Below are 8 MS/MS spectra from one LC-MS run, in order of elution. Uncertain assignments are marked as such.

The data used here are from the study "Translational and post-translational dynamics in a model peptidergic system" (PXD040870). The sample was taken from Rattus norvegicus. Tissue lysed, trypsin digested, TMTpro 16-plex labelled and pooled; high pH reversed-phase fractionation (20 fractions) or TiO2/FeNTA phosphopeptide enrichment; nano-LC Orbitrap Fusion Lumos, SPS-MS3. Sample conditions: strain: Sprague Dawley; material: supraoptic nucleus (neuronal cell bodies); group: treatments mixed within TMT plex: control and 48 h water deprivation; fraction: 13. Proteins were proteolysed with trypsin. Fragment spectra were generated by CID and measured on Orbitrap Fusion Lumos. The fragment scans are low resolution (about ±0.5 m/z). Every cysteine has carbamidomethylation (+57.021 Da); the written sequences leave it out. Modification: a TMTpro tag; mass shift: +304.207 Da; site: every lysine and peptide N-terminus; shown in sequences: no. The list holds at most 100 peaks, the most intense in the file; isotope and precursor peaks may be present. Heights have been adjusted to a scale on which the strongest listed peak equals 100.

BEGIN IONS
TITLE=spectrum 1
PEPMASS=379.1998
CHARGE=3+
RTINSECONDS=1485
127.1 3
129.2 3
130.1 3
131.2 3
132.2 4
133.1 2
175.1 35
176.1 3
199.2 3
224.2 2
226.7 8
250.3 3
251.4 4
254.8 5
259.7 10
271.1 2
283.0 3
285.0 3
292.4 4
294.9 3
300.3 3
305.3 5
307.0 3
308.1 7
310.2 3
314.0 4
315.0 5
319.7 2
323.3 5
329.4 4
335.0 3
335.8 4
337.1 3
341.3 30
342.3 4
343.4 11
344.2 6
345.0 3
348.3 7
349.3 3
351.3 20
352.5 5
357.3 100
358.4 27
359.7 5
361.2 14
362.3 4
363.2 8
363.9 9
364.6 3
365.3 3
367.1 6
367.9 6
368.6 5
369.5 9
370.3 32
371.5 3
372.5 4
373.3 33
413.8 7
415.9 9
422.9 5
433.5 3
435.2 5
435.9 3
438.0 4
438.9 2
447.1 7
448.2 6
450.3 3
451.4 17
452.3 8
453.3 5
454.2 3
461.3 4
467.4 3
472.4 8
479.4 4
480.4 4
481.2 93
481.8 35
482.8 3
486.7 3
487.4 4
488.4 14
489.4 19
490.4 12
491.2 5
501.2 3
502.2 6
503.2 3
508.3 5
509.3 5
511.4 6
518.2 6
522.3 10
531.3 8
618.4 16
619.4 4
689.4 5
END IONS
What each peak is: no ion series assigned
Putative IDs: no confident match

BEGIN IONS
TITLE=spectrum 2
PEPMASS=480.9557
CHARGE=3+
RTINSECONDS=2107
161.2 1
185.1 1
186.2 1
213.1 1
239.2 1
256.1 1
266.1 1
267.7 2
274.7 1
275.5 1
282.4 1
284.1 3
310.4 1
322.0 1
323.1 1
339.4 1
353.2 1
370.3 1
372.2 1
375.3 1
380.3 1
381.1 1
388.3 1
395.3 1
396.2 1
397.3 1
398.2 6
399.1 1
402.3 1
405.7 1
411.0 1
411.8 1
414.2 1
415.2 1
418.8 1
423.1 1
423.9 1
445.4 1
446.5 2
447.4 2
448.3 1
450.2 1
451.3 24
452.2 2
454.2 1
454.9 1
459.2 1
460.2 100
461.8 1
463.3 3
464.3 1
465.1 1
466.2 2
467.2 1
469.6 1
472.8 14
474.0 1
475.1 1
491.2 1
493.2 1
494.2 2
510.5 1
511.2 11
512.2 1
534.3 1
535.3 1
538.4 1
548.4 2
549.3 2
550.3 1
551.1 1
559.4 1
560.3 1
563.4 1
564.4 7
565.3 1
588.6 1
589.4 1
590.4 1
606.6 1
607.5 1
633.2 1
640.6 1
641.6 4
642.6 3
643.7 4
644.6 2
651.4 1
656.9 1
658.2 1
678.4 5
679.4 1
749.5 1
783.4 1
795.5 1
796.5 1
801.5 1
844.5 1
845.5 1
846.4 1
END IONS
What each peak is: no ion series assigned
Putative IDs: no peptide assigned

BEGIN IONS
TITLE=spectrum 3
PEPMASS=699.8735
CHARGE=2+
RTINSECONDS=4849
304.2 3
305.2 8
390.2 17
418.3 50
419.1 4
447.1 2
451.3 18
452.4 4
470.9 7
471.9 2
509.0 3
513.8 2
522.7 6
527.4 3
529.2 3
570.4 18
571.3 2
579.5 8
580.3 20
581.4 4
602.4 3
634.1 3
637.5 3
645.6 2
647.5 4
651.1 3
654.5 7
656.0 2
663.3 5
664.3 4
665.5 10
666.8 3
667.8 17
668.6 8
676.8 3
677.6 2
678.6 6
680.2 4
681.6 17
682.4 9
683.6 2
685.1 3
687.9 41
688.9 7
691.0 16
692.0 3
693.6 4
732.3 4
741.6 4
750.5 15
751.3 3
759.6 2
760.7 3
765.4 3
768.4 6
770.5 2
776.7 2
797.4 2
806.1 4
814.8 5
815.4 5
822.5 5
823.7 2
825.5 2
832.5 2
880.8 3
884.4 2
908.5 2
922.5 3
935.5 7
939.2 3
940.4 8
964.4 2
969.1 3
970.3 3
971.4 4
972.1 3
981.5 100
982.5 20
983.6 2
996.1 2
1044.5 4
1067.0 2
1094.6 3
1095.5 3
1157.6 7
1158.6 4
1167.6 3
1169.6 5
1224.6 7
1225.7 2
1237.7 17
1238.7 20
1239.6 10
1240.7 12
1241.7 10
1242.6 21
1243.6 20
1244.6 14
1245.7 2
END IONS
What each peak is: 304.2 (y2 +ER), 797.4 (y6), 884.4 (y7 +S), 981.5 (y8 +P), 418.3 (b1 +L), 602.4 (b3 +PS), 765.4 (b4 +Y), 822.5 (b5 +G), 935.5 (b6 +L), 1224.6 (b8 +CE), 964.4 (y8-NH3), 390.2 (a1), 691.0 (prec-H2O++), 982.5 (y8 isotope), 1225.7 (b8 isotope)
Putative IDs:
* LPSYGLCER | high, 95%
PTMs: only the fixed ones
Molecular formula: C55[13C]7H100N14[15N]2O18S
Cleavages seen: 8 of 8
Protein's organism: Rattus norvegicus

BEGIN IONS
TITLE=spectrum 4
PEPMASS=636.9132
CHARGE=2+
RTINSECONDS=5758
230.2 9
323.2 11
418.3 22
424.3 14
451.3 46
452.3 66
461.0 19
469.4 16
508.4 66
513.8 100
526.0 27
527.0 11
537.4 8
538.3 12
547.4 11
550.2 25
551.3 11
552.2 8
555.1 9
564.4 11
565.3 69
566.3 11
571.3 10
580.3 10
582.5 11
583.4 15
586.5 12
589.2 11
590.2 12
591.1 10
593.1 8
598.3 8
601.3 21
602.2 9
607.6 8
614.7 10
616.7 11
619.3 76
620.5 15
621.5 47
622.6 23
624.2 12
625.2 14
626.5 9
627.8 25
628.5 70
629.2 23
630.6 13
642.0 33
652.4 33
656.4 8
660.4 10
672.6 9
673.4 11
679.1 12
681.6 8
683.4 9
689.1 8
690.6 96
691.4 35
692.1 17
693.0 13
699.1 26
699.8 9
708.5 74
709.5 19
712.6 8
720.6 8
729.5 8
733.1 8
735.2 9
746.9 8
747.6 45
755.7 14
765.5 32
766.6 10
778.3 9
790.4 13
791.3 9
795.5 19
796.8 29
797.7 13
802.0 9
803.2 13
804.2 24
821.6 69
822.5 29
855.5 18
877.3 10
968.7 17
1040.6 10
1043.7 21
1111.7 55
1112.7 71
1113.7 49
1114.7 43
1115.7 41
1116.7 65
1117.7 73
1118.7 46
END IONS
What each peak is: no ion series assigned
Putative IDs: not identified

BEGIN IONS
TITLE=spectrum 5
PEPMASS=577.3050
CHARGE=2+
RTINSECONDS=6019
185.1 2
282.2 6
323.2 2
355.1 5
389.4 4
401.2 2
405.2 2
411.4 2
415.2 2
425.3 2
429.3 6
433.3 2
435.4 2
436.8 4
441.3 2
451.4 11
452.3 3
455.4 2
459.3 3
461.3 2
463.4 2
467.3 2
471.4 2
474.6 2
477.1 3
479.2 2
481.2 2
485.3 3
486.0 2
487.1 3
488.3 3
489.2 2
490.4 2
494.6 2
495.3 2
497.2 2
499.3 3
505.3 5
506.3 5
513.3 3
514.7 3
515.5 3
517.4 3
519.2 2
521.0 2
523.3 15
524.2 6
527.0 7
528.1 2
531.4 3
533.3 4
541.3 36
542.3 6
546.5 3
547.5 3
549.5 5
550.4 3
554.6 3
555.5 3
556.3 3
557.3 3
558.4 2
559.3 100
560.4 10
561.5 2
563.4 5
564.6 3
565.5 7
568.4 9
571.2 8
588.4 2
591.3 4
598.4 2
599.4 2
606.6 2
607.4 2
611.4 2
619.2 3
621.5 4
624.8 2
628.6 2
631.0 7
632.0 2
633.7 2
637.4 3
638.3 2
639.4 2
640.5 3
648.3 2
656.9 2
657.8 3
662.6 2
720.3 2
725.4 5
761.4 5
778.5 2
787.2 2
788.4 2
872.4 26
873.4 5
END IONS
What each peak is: no ion series assigned
Putative IDs: no confident match

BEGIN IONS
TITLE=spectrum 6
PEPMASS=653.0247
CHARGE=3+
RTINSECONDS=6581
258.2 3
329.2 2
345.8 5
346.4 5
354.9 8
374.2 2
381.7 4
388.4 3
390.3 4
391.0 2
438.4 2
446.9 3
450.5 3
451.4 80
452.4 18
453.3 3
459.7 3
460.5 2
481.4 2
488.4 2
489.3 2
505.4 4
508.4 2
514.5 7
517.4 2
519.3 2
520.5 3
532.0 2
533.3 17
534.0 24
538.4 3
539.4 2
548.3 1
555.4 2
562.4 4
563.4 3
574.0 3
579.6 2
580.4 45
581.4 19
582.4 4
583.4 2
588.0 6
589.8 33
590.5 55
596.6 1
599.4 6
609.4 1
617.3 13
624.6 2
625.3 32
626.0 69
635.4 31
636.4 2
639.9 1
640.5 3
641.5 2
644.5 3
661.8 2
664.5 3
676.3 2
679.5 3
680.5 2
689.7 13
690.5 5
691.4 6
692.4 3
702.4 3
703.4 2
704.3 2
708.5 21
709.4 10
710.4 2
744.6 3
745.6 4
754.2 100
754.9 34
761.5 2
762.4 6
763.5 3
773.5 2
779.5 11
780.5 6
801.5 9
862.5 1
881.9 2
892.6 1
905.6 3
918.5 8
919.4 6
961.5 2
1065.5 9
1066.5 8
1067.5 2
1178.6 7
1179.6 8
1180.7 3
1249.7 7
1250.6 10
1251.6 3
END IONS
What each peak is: 580.4 (y2 +EK), 708.5 (y3 +Q), 354.9 (y3++), 779.5 (y4 +A), 508.4 (b7++), 1178.6 (b8 +Y), 589.8 (b8++), 1249.7 (b9 +A), 625.3 (b9++), 689.7 (b10++ +Q), 754.2 (b11++ +E), 562.4 (y2-H2O), 691.4 (y3-NH3), 762.4 (y4-NH3), 451.4 (y1 or b6++), 581.4 (y2 isotope), 692.4 (y3-NH3 isotope), 709.4 (y3 isotope), 763.5 (y4-NH3 isotope), 780.5 (y4 isotope)
Putative IDs:
* GPIDDVNYAQEK | moderate, 80%

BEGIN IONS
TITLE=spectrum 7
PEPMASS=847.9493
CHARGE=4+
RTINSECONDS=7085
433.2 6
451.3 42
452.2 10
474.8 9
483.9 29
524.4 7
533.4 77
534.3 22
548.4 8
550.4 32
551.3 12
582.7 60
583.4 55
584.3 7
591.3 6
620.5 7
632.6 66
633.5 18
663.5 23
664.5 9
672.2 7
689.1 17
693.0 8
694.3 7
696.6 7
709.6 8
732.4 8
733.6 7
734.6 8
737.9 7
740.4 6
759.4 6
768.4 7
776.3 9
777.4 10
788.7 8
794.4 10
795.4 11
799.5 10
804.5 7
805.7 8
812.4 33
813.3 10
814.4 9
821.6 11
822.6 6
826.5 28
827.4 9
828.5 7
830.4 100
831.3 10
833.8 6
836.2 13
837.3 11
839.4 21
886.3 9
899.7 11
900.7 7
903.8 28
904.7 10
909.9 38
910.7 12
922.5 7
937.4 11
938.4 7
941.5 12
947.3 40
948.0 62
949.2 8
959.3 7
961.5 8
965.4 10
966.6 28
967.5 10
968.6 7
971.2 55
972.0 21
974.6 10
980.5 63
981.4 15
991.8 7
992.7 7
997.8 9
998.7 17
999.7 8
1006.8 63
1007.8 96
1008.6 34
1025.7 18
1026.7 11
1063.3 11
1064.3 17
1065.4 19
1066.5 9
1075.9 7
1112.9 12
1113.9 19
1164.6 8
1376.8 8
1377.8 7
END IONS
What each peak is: no ion series assigned
Putative IDs: no confident match

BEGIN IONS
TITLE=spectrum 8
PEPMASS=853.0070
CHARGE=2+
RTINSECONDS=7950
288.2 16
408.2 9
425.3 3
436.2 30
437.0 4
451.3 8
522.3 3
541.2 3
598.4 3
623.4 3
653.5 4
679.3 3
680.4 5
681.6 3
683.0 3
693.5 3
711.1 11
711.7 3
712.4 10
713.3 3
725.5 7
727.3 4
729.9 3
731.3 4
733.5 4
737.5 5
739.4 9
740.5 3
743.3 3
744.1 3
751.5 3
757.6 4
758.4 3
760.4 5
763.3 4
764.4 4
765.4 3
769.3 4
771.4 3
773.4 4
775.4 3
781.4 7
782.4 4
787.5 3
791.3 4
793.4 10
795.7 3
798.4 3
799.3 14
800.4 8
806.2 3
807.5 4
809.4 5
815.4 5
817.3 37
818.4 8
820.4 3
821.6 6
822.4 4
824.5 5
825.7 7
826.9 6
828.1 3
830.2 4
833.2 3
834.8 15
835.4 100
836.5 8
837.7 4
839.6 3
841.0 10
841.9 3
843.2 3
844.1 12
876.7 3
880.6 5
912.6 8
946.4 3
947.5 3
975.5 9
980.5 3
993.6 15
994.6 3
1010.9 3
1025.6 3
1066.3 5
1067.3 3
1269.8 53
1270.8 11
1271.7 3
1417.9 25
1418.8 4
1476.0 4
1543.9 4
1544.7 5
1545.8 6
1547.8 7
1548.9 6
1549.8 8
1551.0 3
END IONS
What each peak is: 288.2 (y2 +IR), 712.4 (y6), 912.6 (y8 +SI), 1025.6 (y9 +I), 1269.8 (y11 +PF), 436.2 (b1 +M), 680.4 (b3 +PF), 793.4 (b4 +I), 880.6 (b5 +S), 993.6 (b6 +I), 1417.9 (b10), 598.4 (y5-NH3), 807.5 (y7-H2O), 975.5 (b6-H2O), 408.2 (a1), 844.1 (prec-H2O++), 437.0 (b1 isotope), 681.6 (b3 isotope), 713.3 (y6 isotope), 994.6 (b6 isotope), 1270.8 (y11 isotope), 1418.8 (b10 isotope)
Putative IDs:
* MPFISIPVLDIR | high, 85%
PTMs: only the fixed ones
Molecular formula: C74[13C]7H134N16[15N]2O19S
Cleavages seen: 6 of 11